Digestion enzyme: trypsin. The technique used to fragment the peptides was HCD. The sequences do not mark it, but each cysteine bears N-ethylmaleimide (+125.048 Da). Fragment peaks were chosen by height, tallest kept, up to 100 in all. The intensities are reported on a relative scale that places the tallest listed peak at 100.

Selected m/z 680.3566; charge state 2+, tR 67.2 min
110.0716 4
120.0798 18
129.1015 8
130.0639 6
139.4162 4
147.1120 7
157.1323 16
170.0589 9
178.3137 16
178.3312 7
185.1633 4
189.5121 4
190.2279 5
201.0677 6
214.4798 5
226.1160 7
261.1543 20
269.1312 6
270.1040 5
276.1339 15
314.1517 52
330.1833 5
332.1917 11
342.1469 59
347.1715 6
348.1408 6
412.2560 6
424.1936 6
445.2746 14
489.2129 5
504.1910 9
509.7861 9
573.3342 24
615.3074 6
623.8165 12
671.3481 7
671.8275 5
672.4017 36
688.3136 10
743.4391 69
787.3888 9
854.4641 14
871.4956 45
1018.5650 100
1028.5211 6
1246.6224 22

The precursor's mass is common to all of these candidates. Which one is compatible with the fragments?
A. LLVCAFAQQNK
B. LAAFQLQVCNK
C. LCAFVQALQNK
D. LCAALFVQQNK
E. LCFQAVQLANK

E
Count of matched b and y ions: 4 for A, 6 for B, 9 for C, 7 for D and 16 for E.

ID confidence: very high, 99%
Annotation:
m/z 1018.5650: y_9
m/z 743.4391: y_7
m/z 342.1469: b_2
m/z 314.1517: a_2
m/z 871.4956: y_8
m/z 672.4017: y_6
m/z 573.3342: y_5
m/z 1246.6224: y_10
m/z 261.1543: y_2
m/z 120.0798: imm(F)
m/z 276.1339: int FQ
m/z 445.2746: y_4
m/z 854.4641: y_8-NH3
m/z 623.8165: y_10(2+)
m/z 332.1917: y_3
m/z 688.3136: b_5
m/z 504.1910: int CFQ
m/z 509.7861: y_9(2+)
m/z 129.1015: y_1-H2O
m/z 147.1120: y_1
m/z 671.3481: p-H2O(2+)
m/z 412.2560: int AVQL
m/z 347.1715: int FQA
m/z 1028.5211: b_8
m/z 489.2129: b_3